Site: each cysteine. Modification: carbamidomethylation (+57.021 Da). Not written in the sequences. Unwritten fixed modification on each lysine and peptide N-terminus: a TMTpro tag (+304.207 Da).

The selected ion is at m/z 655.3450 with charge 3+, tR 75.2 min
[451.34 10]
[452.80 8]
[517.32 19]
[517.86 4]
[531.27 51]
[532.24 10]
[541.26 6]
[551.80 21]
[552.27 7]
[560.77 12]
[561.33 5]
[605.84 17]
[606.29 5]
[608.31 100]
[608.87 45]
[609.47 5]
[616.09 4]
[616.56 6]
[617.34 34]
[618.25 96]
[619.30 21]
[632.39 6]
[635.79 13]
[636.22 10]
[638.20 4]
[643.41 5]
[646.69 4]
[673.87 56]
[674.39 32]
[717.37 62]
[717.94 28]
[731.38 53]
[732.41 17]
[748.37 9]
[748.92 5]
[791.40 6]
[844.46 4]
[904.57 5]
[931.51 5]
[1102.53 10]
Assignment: SVN[+0.9840]GQIESLISPDGSR
Est. probability: 98%
Calculated monoisotopic mass: 1963.0183 Da
Error: -2.6 ppm
Protein match: Collagen alpha-1(III) chain (COL3A1, P02461)
Protein's organism: Homo sapiens
Ions assigned: 452.80 = b6^2+, 517.32 = b7^2+, 531.27 = y5, 532.24 = y5 M+1, 551.80 = b8-H2O^2+, 560.77 = b8^2+, 606.29 = b3, 608.31 = b9-H2O^2+, 617.34 = b9^2+, 618.25 = y6, 619.30 = y6 M+1, 673.87 = b10^2+, 717.37 = b11^2+, 731.38 = y7, 732.41 = y7 M+1, 791.40 = b5, 844.46 = y8, 904.57 = b6, 931.51 = y9, 1102.53 = b8-H2O

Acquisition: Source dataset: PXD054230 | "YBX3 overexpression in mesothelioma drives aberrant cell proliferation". Sample from Homo sapiens. The study examines changes in RNA-binding proteins in malignant pleural mesothelioma using orthogonal organic phase separation (OOPS). Interfaces (RNA-bound proteins) and inputs (total proteome) of three patient-derived mesothelioma cell lines and healthy primary control cells grown under standard conditions were TMT-multiplexed and analysed, with each deposited result covering all cell lines. Conditions of this sample: material: cultured cells; mixed conditions: mesothelioma patient-derived cell lines 7T, 8T, 13T and healthy primary control cells. Digestion of the proteins employed trypsin. Spectra were acquired by CID fragmentation; the instrument was Orbitrap Fusion Lumos. Fragment masses are of low resolution, good to about 0.5 m/z.